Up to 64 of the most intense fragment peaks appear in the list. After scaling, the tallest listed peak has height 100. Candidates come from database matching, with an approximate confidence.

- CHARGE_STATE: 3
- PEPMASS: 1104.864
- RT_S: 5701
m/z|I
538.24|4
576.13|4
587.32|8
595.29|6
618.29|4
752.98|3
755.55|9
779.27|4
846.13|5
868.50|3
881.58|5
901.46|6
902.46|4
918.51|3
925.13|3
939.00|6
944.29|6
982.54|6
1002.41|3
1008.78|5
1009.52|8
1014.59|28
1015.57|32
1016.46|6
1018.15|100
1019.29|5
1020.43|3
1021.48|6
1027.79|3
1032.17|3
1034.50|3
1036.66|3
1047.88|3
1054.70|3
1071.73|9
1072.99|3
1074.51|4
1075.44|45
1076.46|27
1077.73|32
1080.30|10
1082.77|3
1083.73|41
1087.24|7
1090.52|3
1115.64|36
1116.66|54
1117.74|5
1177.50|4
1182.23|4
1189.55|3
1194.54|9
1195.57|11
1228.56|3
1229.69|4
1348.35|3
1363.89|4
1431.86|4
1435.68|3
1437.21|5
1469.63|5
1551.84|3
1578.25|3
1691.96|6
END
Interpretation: [TMT6plex]-K[TMT6plex]PDC[Carbamidomethyl]DDWESGLNAM[Oxidation]EC[Trioxidation]ALHLEK[TMT6plex]
Confidence: tentative
Explained peaks: b1 (587.32); y3 (618.29); b8^2 (752.98); y4 (755.55); y5 (868.50); b11^2 (881.58); b5 (1074.51); y7 (1090.52); y18^2 (1177.50); b6 (1189.55); y11 (1551.84)

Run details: This sample is of Homo sapiens origin. Sample conditions: fraction: 18. Proteins were subjected to digestion with trypsin. Instrument = Orbitrap Fusion Lumos; fragmentation = CID. Fragment m/z values are accurate only to about 0.5.